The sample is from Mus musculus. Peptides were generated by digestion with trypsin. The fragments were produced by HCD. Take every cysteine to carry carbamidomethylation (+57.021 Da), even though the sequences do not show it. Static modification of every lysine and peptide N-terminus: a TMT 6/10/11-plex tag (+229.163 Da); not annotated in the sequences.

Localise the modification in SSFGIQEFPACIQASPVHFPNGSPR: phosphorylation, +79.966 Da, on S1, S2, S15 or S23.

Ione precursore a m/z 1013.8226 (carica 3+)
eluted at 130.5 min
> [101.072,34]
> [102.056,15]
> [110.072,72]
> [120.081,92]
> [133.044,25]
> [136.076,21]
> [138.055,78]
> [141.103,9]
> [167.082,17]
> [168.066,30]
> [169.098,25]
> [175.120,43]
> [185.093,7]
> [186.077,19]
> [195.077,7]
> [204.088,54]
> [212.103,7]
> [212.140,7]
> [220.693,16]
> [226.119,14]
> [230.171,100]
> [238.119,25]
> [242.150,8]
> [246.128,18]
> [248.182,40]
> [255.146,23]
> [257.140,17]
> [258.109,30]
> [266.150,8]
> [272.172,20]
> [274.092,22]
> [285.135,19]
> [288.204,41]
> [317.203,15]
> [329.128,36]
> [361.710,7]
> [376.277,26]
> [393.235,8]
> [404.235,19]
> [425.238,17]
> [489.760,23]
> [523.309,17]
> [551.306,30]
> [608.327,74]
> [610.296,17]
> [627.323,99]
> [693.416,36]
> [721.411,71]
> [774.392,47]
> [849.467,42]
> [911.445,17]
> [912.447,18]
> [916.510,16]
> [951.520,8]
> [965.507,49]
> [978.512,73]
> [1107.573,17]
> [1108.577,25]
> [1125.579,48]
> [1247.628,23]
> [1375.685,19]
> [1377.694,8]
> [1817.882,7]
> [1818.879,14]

A modification at S15 accounts for y6 at 627.323, y7 at 774.392 and y8 at 911.445, whereas one at S23 does not. When tested against b4 at 608.327, b5 at 721.411 and b7 at 978.512, the placement at S15 holds and the placement at S2 does not. The assignment to S15 agrees with b4 at 608.327, b5 at 721.411 and b7 at 978.512, while the assignment to S1 does not. The modification resides on S15; written in full, SSFGIQEFPACIQAS[Phospho]PVHFPNGSPR.

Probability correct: 0.99
Ion assignments: 175.120 = y1; 272.172 = y2; 627.323 = y6; 774.392 = y7; 911.445 = y8; 1107.573 = y10; 317.203 = b1; 404.235 = b2; 551.306 = b3; 608.327 = b4; 721.411 = b5; 849.467 = b6; 978.512 = b7; 1125.579 = b8; 255.146 = y2-NH3; 610.296 = y6-NH3; 1247.628 = y12-H3PO4; 1375.685 = y13-H3PO4; 523.309 = a3; 693.416 = a5; 141.103 = int(PA-CO); 167.082 = int(SP-H2O); 169.098 = int(PA); 185.093 = int(SP); 212.103 = int(PN); 242.150 = int(IQ); 257.140 = int(HF-CO); 258.109 = int(QE); 285.135 = int(HF); 329.128 = int(PAC); 101.072 = immonium Q; 102.056 = immonium E; 110.072 = immonium H; 120.081 = immonium F; 133.044 = immonium C(cam); 230.171 = tag ion; 912.447 = y8 iso1